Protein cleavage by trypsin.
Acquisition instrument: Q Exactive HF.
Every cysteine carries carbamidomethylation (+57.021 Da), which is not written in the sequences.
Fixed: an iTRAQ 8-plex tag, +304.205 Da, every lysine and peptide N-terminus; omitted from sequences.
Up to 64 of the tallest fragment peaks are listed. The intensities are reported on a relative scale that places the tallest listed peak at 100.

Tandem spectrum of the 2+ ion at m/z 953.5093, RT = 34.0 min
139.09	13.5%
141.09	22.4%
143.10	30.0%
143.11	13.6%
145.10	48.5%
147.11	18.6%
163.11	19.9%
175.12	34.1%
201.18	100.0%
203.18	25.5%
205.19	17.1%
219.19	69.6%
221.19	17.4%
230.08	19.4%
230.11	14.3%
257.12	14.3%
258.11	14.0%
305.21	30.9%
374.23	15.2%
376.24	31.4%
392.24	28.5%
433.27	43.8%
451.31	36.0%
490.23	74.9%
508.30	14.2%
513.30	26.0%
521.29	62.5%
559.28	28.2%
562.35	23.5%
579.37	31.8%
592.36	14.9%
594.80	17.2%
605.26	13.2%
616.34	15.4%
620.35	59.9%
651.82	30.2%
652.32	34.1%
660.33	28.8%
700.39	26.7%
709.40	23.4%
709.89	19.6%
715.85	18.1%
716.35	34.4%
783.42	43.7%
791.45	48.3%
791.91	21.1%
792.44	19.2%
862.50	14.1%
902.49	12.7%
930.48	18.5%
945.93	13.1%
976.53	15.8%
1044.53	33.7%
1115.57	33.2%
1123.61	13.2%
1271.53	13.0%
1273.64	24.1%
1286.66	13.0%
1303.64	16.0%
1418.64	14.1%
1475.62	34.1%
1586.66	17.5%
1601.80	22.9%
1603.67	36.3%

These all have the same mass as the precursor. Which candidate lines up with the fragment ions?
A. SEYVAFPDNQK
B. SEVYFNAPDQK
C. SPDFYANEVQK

The answer is B. Matched b and y ions stand at 6 for A, 14 for B and 3 for C.

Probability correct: 99%
Fragment matches:
| m/z | ion |
|---|---|
| 521.29 | b2 |
| 620.35 | b3 |
| 791.45 | y4 |
| 783.42 | b4 |
| 451.31 | y1 |
| 1044.53 | b6 |
| 1115.57 | b7 |
| 579.37 | y2 |
| 392.24 | b1 |
| 562.35 | y2-NH3 |
| 930.48 | b5 |
| 976.53 | y6 |
| 592.36 | a3 |
| 862.50 | y5 |
| 1123.61 | y7 |
| 1286.66 | y8 |
| 902.49 | a5 |